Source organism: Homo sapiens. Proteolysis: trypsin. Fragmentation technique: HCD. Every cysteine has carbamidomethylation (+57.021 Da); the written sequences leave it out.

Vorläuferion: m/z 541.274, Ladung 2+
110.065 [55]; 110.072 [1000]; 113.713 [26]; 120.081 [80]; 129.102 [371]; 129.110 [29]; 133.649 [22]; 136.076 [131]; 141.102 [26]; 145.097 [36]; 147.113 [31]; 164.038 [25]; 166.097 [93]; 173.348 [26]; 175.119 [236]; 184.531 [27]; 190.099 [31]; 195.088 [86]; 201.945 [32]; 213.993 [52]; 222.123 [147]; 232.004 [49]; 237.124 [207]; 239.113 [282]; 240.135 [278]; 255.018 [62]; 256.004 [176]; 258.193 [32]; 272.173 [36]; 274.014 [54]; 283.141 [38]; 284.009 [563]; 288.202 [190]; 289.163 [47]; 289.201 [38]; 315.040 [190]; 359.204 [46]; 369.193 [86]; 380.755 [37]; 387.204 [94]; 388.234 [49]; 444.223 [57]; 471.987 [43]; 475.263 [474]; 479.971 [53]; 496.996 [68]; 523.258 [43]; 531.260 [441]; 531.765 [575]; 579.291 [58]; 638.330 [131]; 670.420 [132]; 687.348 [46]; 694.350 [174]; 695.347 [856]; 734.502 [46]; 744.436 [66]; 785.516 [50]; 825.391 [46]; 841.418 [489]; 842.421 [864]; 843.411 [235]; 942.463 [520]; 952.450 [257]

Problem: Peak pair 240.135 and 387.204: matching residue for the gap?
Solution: Delta = 147.069; match: phenylalanine (F) (residue mass 147.068).

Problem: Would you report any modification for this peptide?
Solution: Yes. Modification(s): cyclisation to pyroglutamate on the N-terminus.

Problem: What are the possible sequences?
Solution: [-17.0265]-QKFGYSVNR
How sure: very strong, 99%

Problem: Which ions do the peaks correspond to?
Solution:
120.081,immonium F
136.076,immonium Y
175.119,y1
222.123,b2-H2O
240.135,b2
289.163,y2
359.204,a3
369.193,b3-H2O
387.204,b3
388.234,y3
444.223,b4
475.263,y4
638.330,y5
695.347,y6
825.391,y7-NH3
842.421,y7

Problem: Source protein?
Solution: Nucleolar protein 16 (NOP16, Q9Y3C1), residues 11 to 19.

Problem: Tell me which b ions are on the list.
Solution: b2, b3 and b4.